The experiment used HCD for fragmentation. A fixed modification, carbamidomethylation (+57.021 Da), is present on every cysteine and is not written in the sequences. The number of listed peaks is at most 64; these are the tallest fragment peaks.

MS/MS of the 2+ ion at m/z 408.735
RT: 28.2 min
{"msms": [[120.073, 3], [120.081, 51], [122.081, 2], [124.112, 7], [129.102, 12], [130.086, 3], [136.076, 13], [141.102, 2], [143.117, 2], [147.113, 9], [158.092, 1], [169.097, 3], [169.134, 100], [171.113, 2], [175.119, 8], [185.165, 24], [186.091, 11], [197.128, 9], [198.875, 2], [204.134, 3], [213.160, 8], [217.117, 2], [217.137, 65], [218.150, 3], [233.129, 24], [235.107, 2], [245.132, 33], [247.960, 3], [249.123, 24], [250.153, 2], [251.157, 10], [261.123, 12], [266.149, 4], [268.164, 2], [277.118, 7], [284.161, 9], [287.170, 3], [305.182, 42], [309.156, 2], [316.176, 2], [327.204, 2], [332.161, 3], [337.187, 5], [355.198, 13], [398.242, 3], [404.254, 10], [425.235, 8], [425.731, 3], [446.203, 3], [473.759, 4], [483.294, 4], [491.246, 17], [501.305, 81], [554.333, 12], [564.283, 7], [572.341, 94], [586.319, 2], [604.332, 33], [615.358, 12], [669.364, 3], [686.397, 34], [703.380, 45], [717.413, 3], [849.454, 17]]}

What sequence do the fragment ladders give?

Precursor at m/z 408.735 and 2+, hence neutral mass 815.455 Da.

y ions, from the C-terminus, starting at water plus a proton (19.018):
y1 147.113: +128.095 = K
y2 218.150: +71.037 = A
y3 305.182: +87.032 = S
y4 404.254: +99.072 = V
y5 501.305: +97.051 = P
y6 572.341: +71.036 = A
y7 703.380: +131.039 = M
Difference between MH+ and the last y ion: 113.08 = L/I

The peptide that matches is LMAPVSAK, with a calculated mass of 815.458 Da. The masses do not tell L from I, so that choice is not read from the ladders.

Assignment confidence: 0.99
Annotation:
- y1-H2O, 129.102
- y1-NH3, 130.086
- AP-CO internal, 141.102
- y1, 147.113
- AP internal, 169.097
- PV-CO internal, 169.134
- PV internal, 197.128
- a2, 217.137
- y2, 218.150
- b2, 245.132
- y5^2, 251.157
- PVS-H2O internal, 266.149
- APV internal, 268.164
- PVS internal, 284.161
- y3-H2O, 287.170
- y3, 305.182
- APVS internal, 355.198
- y4, 404.254
- y5-H2O, 483.294
- y5, 501.305
- y6-H2O, 554.333
- y6, 572.341
- y7, 703.380